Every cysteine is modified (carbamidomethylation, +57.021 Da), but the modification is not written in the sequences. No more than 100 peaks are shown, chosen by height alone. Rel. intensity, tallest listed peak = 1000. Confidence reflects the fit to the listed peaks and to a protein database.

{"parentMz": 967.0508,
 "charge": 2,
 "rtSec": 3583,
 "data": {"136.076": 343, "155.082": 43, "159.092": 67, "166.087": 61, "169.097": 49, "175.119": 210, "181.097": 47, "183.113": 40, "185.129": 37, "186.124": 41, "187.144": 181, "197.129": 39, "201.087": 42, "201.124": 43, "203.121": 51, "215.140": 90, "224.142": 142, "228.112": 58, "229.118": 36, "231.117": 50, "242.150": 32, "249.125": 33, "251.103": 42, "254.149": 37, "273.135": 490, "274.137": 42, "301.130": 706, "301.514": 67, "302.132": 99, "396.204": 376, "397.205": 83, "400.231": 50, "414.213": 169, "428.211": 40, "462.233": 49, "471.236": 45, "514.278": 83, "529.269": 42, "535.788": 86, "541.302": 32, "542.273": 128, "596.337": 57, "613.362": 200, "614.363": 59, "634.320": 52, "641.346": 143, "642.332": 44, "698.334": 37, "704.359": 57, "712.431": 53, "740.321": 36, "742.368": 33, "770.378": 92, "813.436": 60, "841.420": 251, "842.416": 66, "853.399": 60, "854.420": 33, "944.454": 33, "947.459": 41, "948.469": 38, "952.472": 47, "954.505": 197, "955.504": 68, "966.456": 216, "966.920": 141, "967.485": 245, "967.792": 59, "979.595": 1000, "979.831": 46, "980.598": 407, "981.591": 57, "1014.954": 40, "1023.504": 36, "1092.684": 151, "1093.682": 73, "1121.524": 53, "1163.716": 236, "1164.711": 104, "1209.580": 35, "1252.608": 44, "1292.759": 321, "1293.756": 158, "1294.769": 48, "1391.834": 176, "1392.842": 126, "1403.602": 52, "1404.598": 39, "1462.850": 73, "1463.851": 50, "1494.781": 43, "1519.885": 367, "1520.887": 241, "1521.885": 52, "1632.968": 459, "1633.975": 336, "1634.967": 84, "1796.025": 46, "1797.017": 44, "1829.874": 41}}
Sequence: HYIGAVEAIPGIVPLVER
Confidence: almost certain
Modified residues: none | Bond coverage: 12 of 17 | Protein: L-cysteine:1D-myo-inositol 2-amino-2-deoxy-alpha-D-glucopyranoside ligase (mshC, A0ABY6I669) | Order not shown by the fragments: P10-I12, P14-E17
Peak annotations: 136.076 imm(Y); 155.082 PG internal; 175.119 y1; 185.129 AI internal; 197.129 VP internal; 201.087 EA internal; 201.124 VE-CO internal; 229.118 VE internal; 242.150 IGA internal; 273.135 a2; 274.137 a2 isotope; 301.130 b2; 302.132 b2 isotope; 396.204 b3-H2O; 397.205 b3-H2O isotope; 414.213 b3; 471.236 b4; 514.278 a5; 542.273 b5; 596.337 y5-NH3; 613.362 y5; 614.363 y5 isotope; 641.346 b6; 712.431 y6; 770.378 b7; 841.420 b8; 842.416 b8 isotope; 954.505 b9; 955.504 b9 isotope; 979.595 y9; 980.598 y9 isotope; 1092.684 y10; 1093.682 y10 isotope; 1163.716 y11; 1164.711 y11 isotope; 1292.759 y12; 1293.756 y12 isotope; 1294.769 y12 2nd isotope; 1391.834 y13; 1392.842 y13 isotope; 1462.850 y14; 1463.851 y14 isotope; 1519.885 y15; 1520.887 y15 isotope; 1521.885 y15 2nd isotope; 1632.968 y16; 1633.975 y16 isotope; 1634.967 y16 2nd isotope; 1796.025 y17; 1797.017 y17 isotope

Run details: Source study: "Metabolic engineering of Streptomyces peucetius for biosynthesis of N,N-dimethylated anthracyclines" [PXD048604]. The sample is from Streptomyces peucetius subsp. caesius. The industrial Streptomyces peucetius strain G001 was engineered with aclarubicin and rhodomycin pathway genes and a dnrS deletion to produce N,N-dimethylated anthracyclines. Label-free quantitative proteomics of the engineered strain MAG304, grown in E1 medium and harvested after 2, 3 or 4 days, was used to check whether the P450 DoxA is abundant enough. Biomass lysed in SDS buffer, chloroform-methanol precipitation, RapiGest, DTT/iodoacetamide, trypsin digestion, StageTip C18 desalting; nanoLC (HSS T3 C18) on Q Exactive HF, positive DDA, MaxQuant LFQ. enzyme=trypsin. Spectra from Q Exactive HF, fragmentation method HCD.